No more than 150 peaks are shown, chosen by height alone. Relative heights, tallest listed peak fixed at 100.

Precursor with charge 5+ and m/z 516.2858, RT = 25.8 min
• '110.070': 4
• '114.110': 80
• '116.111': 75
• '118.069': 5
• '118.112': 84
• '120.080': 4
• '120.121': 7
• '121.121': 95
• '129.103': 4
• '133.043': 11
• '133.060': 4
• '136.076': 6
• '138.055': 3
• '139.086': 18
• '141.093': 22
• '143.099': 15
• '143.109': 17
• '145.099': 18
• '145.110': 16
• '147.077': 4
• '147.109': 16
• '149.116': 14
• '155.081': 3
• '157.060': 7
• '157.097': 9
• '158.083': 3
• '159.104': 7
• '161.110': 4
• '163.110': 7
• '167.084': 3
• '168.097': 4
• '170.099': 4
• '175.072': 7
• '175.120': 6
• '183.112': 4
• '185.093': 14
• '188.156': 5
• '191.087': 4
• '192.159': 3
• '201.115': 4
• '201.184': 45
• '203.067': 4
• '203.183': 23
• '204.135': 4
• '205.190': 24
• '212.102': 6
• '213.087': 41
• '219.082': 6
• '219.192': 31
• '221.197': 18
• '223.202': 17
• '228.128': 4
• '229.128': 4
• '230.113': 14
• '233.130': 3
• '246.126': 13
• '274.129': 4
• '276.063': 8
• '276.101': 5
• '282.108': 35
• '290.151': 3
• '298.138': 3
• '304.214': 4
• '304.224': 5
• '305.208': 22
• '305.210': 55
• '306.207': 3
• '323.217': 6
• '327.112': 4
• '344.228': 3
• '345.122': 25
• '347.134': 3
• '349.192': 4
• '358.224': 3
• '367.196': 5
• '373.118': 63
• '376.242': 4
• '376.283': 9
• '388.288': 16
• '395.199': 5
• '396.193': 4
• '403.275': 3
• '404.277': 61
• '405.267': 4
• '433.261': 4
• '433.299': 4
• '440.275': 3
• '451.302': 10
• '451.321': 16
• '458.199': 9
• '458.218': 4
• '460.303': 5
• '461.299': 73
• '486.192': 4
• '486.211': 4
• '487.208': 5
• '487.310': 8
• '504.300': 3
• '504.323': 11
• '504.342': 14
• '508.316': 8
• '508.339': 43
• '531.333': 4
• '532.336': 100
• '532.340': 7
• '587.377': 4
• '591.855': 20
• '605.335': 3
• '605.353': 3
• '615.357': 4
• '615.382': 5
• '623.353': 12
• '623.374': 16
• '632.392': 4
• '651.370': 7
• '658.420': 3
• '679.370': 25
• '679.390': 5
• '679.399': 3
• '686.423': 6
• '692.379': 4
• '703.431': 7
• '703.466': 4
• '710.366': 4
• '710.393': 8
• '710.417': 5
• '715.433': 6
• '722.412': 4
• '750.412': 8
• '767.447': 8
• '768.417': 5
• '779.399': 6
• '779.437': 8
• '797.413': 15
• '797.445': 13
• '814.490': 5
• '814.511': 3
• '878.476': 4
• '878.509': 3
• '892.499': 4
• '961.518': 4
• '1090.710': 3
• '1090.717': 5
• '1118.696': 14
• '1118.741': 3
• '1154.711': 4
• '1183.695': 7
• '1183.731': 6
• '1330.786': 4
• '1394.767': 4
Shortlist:
1) [iTRAQ8plex]-VGAM[Oxidation]AK[iTRAQ8plex]PDC[Carbamidomethyl]IISSDGK[iTRAQ8plex] (confidence 99%)
Mods: an iTRAQ 8-plex tag on the N-terminus, oxidation on M4, an iTRAQ 8-plex tag on K6, carbamidomethylation on C9 and an iTRAQ 8-plex tag on K16; Formula: C89[13C]21H189N28[15N]3O34S2; Monoisotopic mass: 2576.4070 Da; Precursor mass error: -5.6 ppm; Matched intensity: 43%; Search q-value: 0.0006; Observed mass: 2576.393 Da; Stretches of unproven order: P7-D8, C9-I11
Peak labels: reporter = 114.110, reporter = 116.111, reporter = 118.112, reporter = 120.121, reporter = 121.121, imm(C(cam)) = 133.043, GAM[Oxidation] internal = 276.101, tag ion = 305.210, PDC[Carbamidomethyl] internal = 373.118, a1 = 376.283, b1 = 404.277, a2 = 433.299, y1 = 451.321, b2 = 461.299, a3 = 504.342, y2 = 508.339, b3 = 532.340, b6++ = 591.855, y3-H2O = 605.353, y3 = 623.374, b4 = 679.370, y4-H2O = 692.379, y4 = 710.393, a5 = 722.412, b5 = 750.412, y5 = 797.445, y6-H2O = 892.499, b8-CH4SO = 1330.786, b8 = 1394.767

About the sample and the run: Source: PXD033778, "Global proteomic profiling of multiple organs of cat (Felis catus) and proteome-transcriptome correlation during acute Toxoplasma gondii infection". Sample: Felis catus. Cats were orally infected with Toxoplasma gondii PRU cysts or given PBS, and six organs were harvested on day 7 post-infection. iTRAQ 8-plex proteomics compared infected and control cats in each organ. Sample conditions: time: 7 days post-infection. Digestion: trypsin. MS/MS acquired on TripleTOF 5600.